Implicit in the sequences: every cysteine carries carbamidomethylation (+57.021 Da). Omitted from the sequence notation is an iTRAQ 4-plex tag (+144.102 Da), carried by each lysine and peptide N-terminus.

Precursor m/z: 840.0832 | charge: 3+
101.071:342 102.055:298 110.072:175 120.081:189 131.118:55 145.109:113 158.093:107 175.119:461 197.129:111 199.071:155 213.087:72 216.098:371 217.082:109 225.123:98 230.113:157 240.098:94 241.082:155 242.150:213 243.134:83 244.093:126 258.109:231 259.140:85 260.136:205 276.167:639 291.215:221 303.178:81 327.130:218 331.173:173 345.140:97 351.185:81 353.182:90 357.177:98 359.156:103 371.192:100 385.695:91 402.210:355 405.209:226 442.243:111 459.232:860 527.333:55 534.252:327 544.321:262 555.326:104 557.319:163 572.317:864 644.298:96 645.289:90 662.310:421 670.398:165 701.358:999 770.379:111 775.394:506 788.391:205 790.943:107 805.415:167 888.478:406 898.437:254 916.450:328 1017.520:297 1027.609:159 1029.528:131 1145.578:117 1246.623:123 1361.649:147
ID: DAAGLESQLQDTQELLQEETR
Est. probability: 0.99
Modifications: only the fixed ones | Molecular formula: C101[13C]3H172N29[15N]O42 | Monoisotopic mass: 2517.2316 Da | Backbone bonds with an ion: 20 of 20 | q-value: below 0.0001 | Protein match: Myosin-10 (Myh10, Q61879) | Location: 1309-1329 | Neutral mass: 2517.228 Da | Stretches of unproven order: none
Interpreted peaks: y1 at 175.119, y2 at 276.167, y3 at 405.209, y4 at 534.252, y5 at 662.310, y6 at 775.394, y7 at 888.478, y8 at 1017.520, y9 at 1145.578, y10 at 1246.623, y11 at 1361.649, b1 at 260.136, b2 at 331.173, b3 at 402.210, b4 at 459.232, b5 at 572.317, b6 at 701.358, b7 at 788.391, b8 at 916.450, b9 at 1029.528, y1-NH3 at 158.093, y2-NH3 at 259.140, y5-H2O at 644.298, y5-NH3 at 645.289, b7-H2O at 770.379, b8-H2O at 898.437, a2 at 303.178, a5 at 544.321, int(ES-H2O) at 199.071, int(SQ) at 216.098, int(ES) at 217.082, int(LE-H2O) at 225.123, int(TQ) at 230.113, int(QE-H2O) at 240.098, int(QL) at 242.150, int(LE) at 243.134, int(QD) at 244.093, int(QE) at 258.109, int(ESQ-H2O) at 327.130, int(ESQ) at 345.140, int(QEL-H2O) at 353.182, int(LQD) at 357.177, int(TQE) at 359.156, int(QEL) at 371.192, Imm-Q at 101.071, Imm-E at 102.055, tag ion at 145.109

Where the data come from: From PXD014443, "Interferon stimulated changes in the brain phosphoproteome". In terms of species, the sample is from Mus musculus. Recorded for this sample: material: primary astrocytes; extract: singly phosphorylated peptides; fraction: 2. Proteolysis was carried out with trypsin. Mass spectrometer: Q Exactive.